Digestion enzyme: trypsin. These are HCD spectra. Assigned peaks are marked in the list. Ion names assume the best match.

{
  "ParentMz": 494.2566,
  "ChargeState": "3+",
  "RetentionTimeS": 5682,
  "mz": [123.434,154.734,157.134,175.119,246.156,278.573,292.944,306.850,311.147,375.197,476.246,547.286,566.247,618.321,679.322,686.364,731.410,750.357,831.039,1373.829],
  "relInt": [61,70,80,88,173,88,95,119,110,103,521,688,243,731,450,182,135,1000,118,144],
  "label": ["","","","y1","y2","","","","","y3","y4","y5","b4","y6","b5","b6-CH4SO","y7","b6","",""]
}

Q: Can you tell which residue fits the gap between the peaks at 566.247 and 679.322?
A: With a residue mass of 113.084, leucine or isoleucine (L/I) matches the gap of 113.075.

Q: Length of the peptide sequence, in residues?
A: It contains 13 residues.

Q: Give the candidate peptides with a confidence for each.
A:
1. M[Oxidation]RFDLALAATEAR, near certain

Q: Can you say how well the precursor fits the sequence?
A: The m/z should be 494.2574 in theory, so the error is -1.6 ppm.

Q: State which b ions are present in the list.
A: b4, b5 and b6.